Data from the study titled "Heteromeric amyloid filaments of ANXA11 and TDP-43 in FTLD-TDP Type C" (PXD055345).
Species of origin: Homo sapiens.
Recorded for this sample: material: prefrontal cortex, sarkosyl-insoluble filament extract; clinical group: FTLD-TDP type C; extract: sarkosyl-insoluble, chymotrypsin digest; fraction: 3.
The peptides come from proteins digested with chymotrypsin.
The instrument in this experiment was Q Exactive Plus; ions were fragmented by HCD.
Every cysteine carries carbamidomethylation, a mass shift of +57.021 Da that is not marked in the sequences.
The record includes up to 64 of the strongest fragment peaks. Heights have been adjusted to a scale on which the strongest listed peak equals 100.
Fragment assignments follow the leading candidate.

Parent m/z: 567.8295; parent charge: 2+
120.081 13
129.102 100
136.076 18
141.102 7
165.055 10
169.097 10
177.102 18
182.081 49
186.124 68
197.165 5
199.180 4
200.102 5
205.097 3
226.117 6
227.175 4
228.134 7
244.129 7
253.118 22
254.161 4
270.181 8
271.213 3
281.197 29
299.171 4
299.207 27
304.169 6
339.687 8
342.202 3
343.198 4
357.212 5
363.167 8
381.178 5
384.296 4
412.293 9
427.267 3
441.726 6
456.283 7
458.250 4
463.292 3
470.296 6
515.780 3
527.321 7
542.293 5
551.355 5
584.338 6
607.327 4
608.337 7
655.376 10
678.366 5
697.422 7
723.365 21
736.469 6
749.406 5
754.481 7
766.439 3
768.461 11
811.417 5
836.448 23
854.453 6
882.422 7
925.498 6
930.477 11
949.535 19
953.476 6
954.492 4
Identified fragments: 182.081 = y1 +Y, 253.118 = y2 +A, 381.178 = y3 +Q, 608.337 = y5 +KV, 723.365 = y6 +D, 836.448 = y7 +L, 949.535 = y8 +L, 186.124 = b2 +GK, 299.207 = b3 +L, 412.293 = b4 +L, 527.321 = b5 +D, 754.481 = b7 +KV, 363.167 = y3-H2O, 169.097 = b2-NH3, 281.197 = b3-H2O, 736.469 = b7-H2O, 271.213 = a3, 384.296 = a4, 199.180 = internal LL-CO, 200.102 = internal QA, 227.175 = internal LL, 228.134 = internal VQ, 244.129 = internal DK, 299.171 = internal VQA, 342.202 = internal LLD, 343.198 = internal DKV, 357.212 = internal LDK, 427.267 = internal KVQA, 456.283 = internal LDKV, 470.296 = internal KLLD, 136.076 = Imm-Y
Putative peptide: GKLLDKVQAY [confident, 99%]
Mass error: -0.0 ppm
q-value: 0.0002
Organism: Homo sapiens